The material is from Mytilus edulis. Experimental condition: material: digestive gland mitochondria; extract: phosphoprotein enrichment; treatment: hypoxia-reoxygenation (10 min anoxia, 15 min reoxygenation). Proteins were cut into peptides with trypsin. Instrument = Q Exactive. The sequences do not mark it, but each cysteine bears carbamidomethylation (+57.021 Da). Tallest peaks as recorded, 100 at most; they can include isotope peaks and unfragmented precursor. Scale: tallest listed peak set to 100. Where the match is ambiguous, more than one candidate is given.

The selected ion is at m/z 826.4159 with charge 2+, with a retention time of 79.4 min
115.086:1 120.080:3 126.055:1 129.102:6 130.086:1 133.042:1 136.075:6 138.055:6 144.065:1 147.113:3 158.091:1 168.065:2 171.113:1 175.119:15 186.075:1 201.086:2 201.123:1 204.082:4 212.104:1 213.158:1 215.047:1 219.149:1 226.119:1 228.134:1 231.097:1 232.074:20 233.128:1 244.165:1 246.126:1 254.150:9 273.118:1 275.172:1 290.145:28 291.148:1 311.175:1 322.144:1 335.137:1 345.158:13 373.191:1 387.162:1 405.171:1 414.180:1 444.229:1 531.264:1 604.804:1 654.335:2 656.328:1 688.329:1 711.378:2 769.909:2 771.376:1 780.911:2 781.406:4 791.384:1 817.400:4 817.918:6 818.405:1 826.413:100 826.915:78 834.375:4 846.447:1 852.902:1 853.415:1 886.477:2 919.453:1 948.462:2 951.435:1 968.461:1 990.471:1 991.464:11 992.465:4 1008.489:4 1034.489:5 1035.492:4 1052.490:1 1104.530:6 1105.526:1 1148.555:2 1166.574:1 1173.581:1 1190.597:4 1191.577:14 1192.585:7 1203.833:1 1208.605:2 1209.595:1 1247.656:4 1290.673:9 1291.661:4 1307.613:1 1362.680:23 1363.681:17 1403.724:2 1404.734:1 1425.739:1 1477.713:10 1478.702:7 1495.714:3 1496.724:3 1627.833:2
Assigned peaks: 175.119 y1 +R, 290.145 y2 +D, 405.171 y3 +D, 1008.489 y8, 1208.605 y10 +SL, 604.804 y10²⁺, 654.335 y11²⁺ +V, 232.074 b2 +AC, 345.158 b3 +L, 444.229 b4 +V, 531.264 b5 +S, 1247.656 b11, 1362.680 b12 +D, 1477.713 b13 +D, 158.091 y1-NH3, 273.118 y2-NH3, 387.162 y3-H2O, 771.376 y6-NH3, 990.471 y8-H2O, 991.464 y8-NH3, 1104.530 y9-NH3, 1190.597 y10-H2O, 1191.577 y10-NH3, 1403.724 y12-NH3, 204.082 a2, 817.400 prec-H2O²⁺, 826.413 prec²⁺, 171.113 internal LG, 201.123 internal SL, 213.158 internal LV, 228.134 internal NI, 335.137 internal GYN, 373.191 internal CLV, 133.042 imm C(cam), 136.075 imm Y, 291.148 y2 M+1, 826.915 prec²⁺ M+1, 992.465 y8-NH3 M+1, 1105.526 y9-NH3 M+1, 1192.585 y10-NH3 M+1, 1363.681 b12 M+1, 1404.734 y12-NH3 M+1
Proposed peptide: ACLVSLGYNIRDDR - almost certain
Chemical formula: C69H114N22O23S; Share of listed intensity explained: 75%; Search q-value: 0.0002; Protein: F-actin cross-linking protein (MEDL_7186, A0A8S3Q5J1); Protein positions: 769-782; Precursor neutral mass: 1650.817 Da; Order taken from the database: A1-C2, G7-R11